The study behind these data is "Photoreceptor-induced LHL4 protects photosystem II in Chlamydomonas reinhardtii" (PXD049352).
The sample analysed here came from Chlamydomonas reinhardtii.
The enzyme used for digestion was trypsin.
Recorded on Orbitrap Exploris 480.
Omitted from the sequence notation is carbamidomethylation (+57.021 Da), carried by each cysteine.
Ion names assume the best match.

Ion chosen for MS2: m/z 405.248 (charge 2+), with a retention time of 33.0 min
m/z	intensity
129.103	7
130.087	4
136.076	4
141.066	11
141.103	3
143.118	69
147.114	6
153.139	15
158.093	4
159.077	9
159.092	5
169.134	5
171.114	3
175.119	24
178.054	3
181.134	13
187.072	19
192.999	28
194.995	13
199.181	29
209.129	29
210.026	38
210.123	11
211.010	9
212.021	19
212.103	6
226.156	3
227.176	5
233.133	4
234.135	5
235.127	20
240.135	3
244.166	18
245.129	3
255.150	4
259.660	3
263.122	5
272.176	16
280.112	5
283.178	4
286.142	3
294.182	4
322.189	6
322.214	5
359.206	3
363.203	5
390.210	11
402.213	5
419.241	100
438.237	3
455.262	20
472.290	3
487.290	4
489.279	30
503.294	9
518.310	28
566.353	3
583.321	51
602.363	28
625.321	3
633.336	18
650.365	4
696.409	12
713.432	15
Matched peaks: y1 147.114 | y2 244.166 | y4 455.262 | y6 583.321 | y7 696.409 | b2 227.176 | y1-H2O 129.103 | y1-NH3 130.087 | y2-H2O 226.156 | y4-NH3 438.237 | a2 199.181
Interpretation: LLGAPNPK (prob. 0.99)
Elemental formula: C37H64N10O10
Monoisotopic mass: 808.4807 Da
Intensity explained: 19%
Bond coverage: 5 of 7
Source protein: Uncharacterized protein (CHLRE_16g680300v5, A8J3V5)
Position in protein: 52-59
Organism: Chlamydomonas reinhardtii
Observed mass: 808.481 Da